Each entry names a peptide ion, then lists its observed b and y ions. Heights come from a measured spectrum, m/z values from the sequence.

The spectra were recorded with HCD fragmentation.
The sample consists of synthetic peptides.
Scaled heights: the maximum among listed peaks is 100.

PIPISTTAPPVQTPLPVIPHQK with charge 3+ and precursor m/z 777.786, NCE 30
147.113 <4> "y1"; 211.144 <57> "b2"; 275.171 <9> "y2"; 308.197 <8> "b3"; 409.748 <44> "y7^2+";
412.230 <7> "y3"; 421.281 <7> "b4"; 466.290 <2> "y8^2+"; 509.283 <100> "y4"; 514.816 <14> "y9^2+";
565.340 <11> "y10^2+"; 609.361 <3> "b6"; 622.367 <14> "y5"; 710.408 <4> "b7"; 721.436 <3> "y6";
775.956 <57> "y14^2+"; 781.445 <38> "b8"; 818.488 <100> "y7"; 931.572 <8> "y8"; 956.039 <4> "y18^2+";
1028.625 <87> "y9"; 1061.107 <7> "y20^2+"; 1074.619 <8> "b11"; 1129.673 <28> "y10"; 1257.731 <7> "y11";
1303.726 <7> "b13"; 1550.905 <11> "y14"

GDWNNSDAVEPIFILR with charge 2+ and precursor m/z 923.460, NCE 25
175.119 <9> "y1"; 288.203 <17> "y2"; 359.135 <6> "b3"; 401.287 <15> "y3"; 473.178 <7> "b4";
548.355 <19> "y4"; 587.221 <9> "b5"; 661.440 <2> "y5"; 674.253 <9> "b6"; 744.396 <7> "y13^2+";
758.492 <98> "y6"; 789.280 <5> "b7"; 837.436 <15> "y14^2+"; 860.317 <7> "b8"; 887.535 <100> "y7";
959.385 <14> "b9"; 986.603 <49> "y8"; 1057.641 <38> "y9"; 1088.428 <13> "b10"; 1172.667 <44> "y10";
1259.699 <44> "y11"; 1298.565 <2> "b12"; 1373.742 <28> "y12"; 1445.633 <5> "b13"; 1487.785 <10> "y13"

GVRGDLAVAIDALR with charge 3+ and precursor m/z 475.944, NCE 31
157.097 <13> "b2"; 175.119 <33> "y1"; 288.203 <4> "y2"; 294.179 <5> "y5^2+"; 299.669 <1> "b6^2+";
335.188 <4> "b7^2+"; 359.240 <21> "y3"; 384.722 <4> "b8^2+"; 474.267 <57> "y4"; 476.782 <4> "b10^2+";
485.247 <7> "b5"; 569.814 <2> "b12^2+"; 587.351 <40> "y5"; 598.331 <15> "b6"; 626.356 <2> "b13^2+";
635.367 <100> "y12^2+"; 658.388 <54> "y6"; 669.368 <69> "b7"; 757.457 <10> "y7"; 768.436 <20> "b8";
839.473 <15> "b9"

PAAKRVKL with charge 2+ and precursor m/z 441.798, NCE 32
132.102 <6> "y1"; 169.097 <33> "b2"; 240.134 <10> "b3"; 260.197 <6> "y2"; 322.234 <2> "y5^2+";
357.753 <8> "y6^2+"; 376.250 <20> "b7^2+"; 393.271 <29> "y7^2+"; 515.366 <7> "y4"; 524.330 <6> "b5";
643.461 <19> "y5"; 714.498 <85> "y6"; 751.494 <3> "b7"; 785.536 <100> "y7"

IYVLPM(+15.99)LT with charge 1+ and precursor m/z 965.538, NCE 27
277.155 <11> "b2"; 376.223 <21> "b3"; 380.185 <2> "y3"; 477.238 <100> "y4"; 489.307 <3> "b4";
590.322 <11> "y5"; 733.395 <3> "b6"; 846.479 <3> "b7"

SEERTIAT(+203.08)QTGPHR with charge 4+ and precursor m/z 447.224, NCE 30
175.119 <22> "y1"; 205.119 <9> "y3^2+"; 217.082 <15> "b2"; 233.630 <12> "y4^2+"; 284.154 <13> "y5^2+";
302.140 <4> "b5^2+"; 312.178 <5> "y2"; 348.183 <4> "y6^2+"; 358.682 <4> "b6^2+"; 394.201 <9> "b7^2+";
395.207 <17> "y9^3+"; 409.231 <34> "y3"; 466.252 <68> "y4"; 502.226 <5> "b4"; 567.300 <100> "y5";
592.307 <8> "y9^2+"; 603.273 <23> "b5"; 695.358 <30> "y6"; 716.357 <34> "b6"; 787.394 <59> "b7"

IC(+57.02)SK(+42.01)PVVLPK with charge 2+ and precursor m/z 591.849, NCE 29
147.113 <5> "y1"; 244.166 <53> "y2"; 274.122 <49> "b2"; 357.250 <23> "y3"; 361.154 <4> "b3";
411.776 <2> "y7^2+"; 413.728 <2> "b7^2+"; 455.292 <3> "y8^2+"; 456.318 <7> "y4"; 531.260 <8> "b4";
535.307 <75> "y9^2+"; 555.386 <2> "y5"; 652.439 <73> "y6"; 727.381 <3> "b6"; 822.545 <14> "y7";
826.449 <11> "b7"; 909.577 <100> "y8"; 939.533 <4> "b8"; 1069.607 <17> "y9"

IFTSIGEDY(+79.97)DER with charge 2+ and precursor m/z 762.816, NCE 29
175.119 <6> "y1"; 261.160 <26> "b2"; 304.162 <20> "y2"; 362.207 <7> "b3"; 449.239 <5> "b4";
538.700 <4> "y8^2+"; 632.740 <3> "y10^2+"; 662.218 <6> "y4"; 777.245 <8> "y5"; 906.288 <5> "y6";
963.309 <100> "y7"; 1076.393 <22> "y8"; 1163.425 <26> "y9"; 1264.473 <33> "y10"

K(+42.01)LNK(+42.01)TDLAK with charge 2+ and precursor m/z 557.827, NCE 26
147.113 <12> "y1"; 218.150 <12> "y2"; 284.197 <30> "b2"; 331.234 <10> "y3"; 398.240 <9> "b3";
416.232 <3> "y7^2+"; 446.261 <7> "y4"; 472.774 <2> "y8^2+"; 547.309 <19> "y5"; 568.345 <9> "b4";
669.393 <2> "b5"; 717.414 <15> "y6"; 784.420 <8> "b6"; 831.457 <100> "y7"; 897.504 <3> "b7";
944.541 <20> "y8"; 968.541 <4> "b8"

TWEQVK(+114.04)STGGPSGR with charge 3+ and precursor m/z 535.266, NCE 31
175.119 <4> "y1"; 208.616 <9> "y4^2+"; 232.140 <4> "y2"; 237.127 <3> "y5^2+"; 288.134 <59> "b2";
316.162 <3> "y7^2+"; 319.172 <5> "y3"; 416.225 <23> "y4"; 417.177 <10> "b3"; 473.247 <29> "y5";
480.746 <26> "y9^2+"; 530.268 <100> "y6"; 545.235 <13> "b4"; 594.310 <4> "y11^2+"; 631.316 <44> "y7";
644.304 <13> "b5"; 658.831 <17> "y12^2+"; 718.348 <88> "y8"; 751.871 <3> "y13^2+"; 886.442 <2> "b6";
960.486 <18> "y9"; 1059.554 <8> "y10"